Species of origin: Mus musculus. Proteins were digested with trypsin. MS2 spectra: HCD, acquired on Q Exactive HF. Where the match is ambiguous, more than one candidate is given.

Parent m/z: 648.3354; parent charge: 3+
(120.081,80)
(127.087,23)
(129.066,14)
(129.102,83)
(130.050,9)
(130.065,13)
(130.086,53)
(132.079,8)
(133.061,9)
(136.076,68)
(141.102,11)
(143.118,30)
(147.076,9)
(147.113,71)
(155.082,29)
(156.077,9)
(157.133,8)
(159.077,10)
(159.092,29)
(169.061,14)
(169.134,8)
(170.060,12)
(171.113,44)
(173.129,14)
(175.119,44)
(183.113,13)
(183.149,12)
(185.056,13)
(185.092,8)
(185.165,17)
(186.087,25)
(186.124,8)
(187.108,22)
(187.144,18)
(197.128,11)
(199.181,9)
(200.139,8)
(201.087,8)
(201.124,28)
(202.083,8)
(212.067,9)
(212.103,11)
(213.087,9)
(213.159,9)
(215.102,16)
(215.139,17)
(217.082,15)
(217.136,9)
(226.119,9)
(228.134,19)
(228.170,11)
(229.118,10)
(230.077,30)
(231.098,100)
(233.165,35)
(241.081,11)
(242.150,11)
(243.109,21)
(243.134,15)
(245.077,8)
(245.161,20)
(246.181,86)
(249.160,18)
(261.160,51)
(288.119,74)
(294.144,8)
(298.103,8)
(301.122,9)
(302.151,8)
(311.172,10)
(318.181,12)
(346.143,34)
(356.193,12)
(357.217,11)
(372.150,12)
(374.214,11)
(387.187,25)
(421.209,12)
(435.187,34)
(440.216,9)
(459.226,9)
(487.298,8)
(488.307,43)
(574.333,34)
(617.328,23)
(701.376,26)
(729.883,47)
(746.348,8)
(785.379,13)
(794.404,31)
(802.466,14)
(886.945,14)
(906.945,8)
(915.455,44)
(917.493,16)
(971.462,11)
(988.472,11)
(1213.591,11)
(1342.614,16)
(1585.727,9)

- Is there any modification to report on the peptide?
  None.

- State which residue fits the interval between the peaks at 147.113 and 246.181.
  The peaks are 99.068 apart, matching valine (V) with residue mass 99.068.

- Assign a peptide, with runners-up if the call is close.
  {"IGGQEGPAPTRFEDLEVK": "99%"}

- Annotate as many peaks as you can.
  147.113 y1; 246.181 y2; 488.307 y4; 617.328 y10²⁺; 701.376 y12²⁺; 729.883 y13²⁺; 794.404 y14²⁺; 886.945 y16²⁺; 915.455 y17²⁺; 171.113 b2; 228.134 b3; 356.193 b4; 129.102 y1-H2O; 130.086 y1-NH3; 228.170 y2-H2O; 357.217 y3-H2O; 906.945 y17-NH3²⁺; 143.118 a2; 200.139 a3; 226.119 internal-GPA; 243.109 internal-GGQ; 372.150 internal-GGQE; 746.348 internal-PTRFED; 120.081 F immonium